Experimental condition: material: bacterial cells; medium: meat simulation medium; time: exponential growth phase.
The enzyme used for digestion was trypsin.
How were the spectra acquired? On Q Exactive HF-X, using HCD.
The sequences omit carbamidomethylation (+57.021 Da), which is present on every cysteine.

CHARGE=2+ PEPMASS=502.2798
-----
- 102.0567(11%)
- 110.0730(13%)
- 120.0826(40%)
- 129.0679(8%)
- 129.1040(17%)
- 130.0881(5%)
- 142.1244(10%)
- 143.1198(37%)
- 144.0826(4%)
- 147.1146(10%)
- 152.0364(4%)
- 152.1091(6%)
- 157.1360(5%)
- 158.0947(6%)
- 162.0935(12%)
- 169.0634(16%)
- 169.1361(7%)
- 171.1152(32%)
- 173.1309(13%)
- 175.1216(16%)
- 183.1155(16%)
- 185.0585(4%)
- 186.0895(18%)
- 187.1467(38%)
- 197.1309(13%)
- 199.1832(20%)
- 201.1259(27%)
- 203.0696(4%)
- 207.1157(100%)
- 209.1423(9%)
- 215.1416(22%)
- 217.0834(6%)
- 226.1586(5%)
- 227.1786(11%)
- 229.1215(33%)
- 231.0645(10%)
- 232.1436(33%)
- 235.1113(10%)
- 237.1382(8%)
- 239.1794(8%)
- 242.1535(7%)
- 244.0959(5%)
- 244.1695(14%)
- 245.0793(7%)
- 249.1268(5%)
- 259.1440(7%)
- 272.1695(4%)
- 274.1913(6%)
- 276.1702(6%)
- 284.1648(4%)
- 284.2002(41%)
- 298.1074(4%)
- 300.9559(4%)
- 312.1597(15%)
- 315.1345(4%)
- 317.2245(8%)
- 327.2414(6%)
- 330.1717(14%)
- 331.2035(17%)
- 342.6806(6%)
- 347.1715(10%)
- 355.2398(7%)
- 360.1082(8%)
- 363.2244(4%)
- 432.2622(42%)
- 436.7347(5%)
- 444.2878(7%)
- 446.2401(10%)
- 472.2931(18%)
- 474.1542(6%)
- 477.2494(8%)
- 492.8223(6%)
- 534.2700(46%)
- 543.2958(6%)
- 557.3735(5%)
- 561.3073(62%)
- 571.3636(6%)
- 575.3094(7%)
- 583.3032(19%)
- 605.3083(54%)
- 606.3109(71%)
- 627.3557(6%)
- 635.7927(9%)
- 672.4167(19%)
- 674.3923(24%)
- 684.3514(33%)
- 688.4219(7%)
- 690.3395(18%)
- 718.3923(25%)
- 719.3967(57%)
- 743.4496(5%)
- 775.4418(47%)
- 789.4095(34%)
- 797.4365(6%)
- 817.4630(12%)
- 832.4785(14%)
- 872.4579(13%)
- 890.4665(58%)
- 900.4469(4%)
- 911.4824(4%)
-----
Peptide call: IDTLEGVTR (99%)
Modifications: none
Formula: C42H74N12O16
Monoisotopic mass: 1002.5346 Da
Share of listed intensity explained: 24%
Cleavages seen: 7 of 8
Precursor neutral mass: 1002.545 Da
Order not fixed by the main ion series: G6-V7
Fragment matches:
175.1216	y1
276.1702	y2
432.2622	y4
561.3073	y5
674.3923	y6
775.4418	y7
890.4665	y8
229.1215	b2
330.1717	b3
158.0947	y1-NH3
259.1440	y2-NH3
543.2958	y5-H2O
872.4579	y8-H2O
436.7347	y8-H2O(2+)
312.1597	b3-H2O
201.1259	a2
102.0567	imm E
Likely co-fragmented peptide: SFDDENITHVDGR, charge 3, m/z 502.24; its peaks: y2 232.1436, b2 235.1113, y3 347.1715, y4 446.2401, y5 583.3032, y6 684.3514, y7 797.4365, y8 911.4824